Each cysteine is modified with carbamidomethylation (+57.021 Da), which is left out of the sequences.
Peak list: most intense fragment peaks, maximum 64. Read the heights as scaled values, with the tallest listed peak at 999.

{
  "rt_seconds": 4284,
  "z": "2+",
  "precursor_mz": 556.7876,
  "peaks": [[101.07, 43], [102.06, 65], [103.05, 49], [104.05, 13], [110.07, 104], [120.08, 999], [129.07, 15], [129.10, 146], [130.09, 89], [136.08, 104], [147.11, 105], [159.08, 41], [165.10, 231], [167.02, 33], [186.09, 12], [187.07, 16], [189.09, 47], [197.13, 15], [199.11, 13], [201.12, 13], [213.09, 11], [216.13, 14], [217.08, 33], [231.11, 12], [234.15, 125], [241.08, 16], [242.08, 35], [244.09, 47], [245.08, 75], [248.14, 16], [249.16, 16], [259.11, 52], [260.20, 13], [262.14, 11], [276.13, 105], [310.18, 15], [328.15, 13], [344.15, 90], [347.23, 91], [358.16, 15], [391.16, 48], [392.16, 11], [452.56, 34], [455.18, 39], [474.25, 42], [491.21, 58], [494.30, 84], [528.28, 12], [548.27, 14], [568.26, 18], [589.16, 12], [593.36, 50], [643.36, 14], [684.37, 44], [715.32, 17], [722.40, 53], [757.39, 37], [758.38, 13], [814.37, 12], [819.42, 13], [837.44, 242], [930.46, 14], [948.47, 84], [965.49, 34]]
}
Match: FQDEVFLSK
Confidence in the match: almost certain
Mods: none | Monoisotopic mass: 1111.5550 Da | Mass error: +5.1 ppm | Bond coverage: 8 of 8 | From protein: DNA transposase THAP9 (THAP9, Q9H5L6) | Organism: Homo sapiens | Residues the ladder does not order: none
What each peak is:
y1+: 147.11
y2+: 234.15
y3+: 347.23
y4+: 494.30
y5+: 593.36
y6+: 722.40
y7+: 837.44
y8+: 965.49
b2+: 276.13
b3+: 391.16
y1-H2O+: 129.10
y1-NH3+: 130.09
y2-H2O+: 216.13
y7-H2O+: 819.42
y8-NH3+: 948.47
y8-H2O++: 474.25
b2-NH3+: 259.11
a2+: 248.14
parent-NH3++: 548.27
LS internal: 201.12
DE-CO internal: 217.08
QD internal: 244.09
DE internal: 245.08
DEV internal: 344.15
DEVF internal: 491.21
imm. Q: 101.07
imm. E: 102.06
imm. F: 120.08

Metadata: The specimen is from Homo sapiens. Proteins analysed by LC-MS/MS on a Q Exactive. Conditions of this sample: method: Q Exactive, LC-MS/MS. Proteolysis: trypsin. Fragmentation technique: HCD.